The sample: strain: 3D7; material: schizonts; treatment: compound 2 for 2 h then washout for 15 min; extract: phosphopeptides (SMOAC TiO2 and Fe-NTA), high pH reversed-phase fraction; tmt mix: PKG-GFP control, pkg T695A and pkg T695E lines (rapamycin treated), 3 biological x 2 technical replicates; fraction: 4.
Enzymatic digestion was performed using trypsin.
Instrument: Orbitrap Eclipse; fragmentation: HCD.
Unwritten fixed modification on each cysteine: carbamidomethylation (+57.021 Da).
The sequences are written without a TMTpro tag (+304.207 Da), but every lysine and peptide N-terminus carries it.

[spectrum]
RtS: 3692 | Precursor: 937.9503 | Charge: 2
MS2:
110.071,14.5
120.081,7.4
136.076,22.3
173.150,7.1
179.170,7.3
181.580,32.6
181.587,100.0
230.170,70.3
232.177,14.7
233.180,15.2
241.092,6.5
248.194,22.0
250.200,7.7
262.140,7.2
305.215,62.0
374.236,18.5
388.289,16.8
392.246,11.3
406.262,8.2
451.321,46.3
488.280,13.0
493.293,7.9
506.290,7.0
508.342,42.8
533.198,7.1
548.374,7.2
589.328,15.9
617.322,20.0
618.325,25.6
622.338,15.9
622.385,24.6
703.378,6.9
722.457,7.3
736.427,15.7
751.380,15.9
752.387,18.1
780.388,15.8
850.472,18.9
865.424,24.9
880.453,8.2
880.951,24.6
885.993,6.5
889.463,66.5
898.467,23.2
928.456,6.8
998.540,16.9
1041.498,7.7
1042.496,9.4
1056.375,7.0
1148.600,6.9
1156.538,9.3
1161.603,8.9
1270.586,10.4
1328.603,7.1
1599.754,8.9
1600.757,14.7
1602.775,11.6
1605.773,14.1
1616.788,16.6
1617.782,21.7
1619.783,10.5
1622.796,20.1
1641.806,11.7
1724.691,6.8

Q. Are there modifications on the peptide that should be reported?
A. Yes, it is modified: phosphorylation on S1.

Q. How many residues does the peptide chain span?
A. Its length is 10 residues.

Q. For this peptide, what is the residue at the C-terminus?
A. Residue: lysine (K).

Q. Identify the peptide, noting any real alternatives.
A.
1. S(ph)NEYFNNNGK: 99%

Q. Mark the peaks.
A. 451.32 y1 | 508.34 y2 | 622.39 y3 | 736.43 y4 | 850.47 y5 | 488.28 b2-98 | 617.32 b3-98 | 780.39 b4-98 | 1041.50 b6-98 | 120.08 imm. F | 136.08 imm. Y | 305.22 whole tag | 1042.50 b6-98 iso1

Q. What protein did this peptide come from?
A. Replication protein A1, large subunit (PF3D7_0409600, Q9U0J0), residues 269 to 278.

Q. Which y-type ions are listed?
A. y1, y2, y3, y4 and y5.